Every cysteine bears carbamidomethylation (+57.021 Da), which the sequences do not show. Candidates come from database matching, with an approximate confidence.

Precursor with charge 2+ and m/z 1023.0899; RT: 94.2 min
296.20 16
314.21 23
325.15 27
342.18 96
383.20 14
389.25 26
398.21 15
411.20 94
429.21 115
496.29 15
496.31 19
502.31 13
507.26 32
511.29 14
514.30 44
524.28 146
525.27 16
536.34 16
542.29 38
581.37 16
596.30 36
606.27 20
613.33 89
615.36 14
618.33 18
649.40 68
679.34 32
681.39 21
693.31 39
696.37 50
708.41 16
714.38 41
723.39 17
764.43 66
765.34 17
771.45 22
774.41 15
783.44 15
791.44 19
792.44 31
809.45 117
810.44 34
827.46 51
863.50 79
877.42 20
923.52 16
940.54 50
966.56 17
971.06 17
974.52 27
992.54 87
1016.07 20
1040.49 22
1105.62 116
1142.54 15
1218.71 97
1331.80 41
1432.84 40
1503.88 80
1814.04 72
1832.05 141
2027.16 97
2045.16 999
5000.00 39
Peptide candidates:
* NVQSIATLILEVDFLNKK: 0.99
Precursor error: +4.1 ppm | Explained intensity: 81% | Bond coverage: 13 of 17 | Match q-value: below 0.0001
What each peak is: {"y3": 389.25, "y5": 649.40, "y6": 764.43, "y7": 863.50, "y8": 992.54, "y9": 1105.62, "y10": 1218.71, "y11": 1331.80, "y12": 1432.84, "y13": 1503.88, "y16": 1832.05, "b3": 342.18, "b4": 429.21, "b5": 542.29, "b6": 613.33, "b7": 714.38, "b8": 827.46, "b9": 940.54, "y8-H2O": 974.52, "y12-NH3 2+": 708.41, "y16-H2O": 1814.04, "b3-NH3": 325.15, "b4-H2O": 411.20, "b5-H2O": 524.28, "b5-NH3": 525.27, "b6-NH3": 596.30, "b7-H2O": 696.37, "b8-H2O": 809.45, "b8-NH3": 810.44, "b9-NH3": 923.52, "a5": 514.30, "parent": 2045.16}

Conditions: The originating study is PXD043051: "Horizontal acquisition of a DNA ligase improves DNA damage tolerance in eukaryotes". The sample is from Adineta vaga. The sample: material: whole animal soluble protein extract. Digestion was done with trypsin. The data come from timsTOF Pro.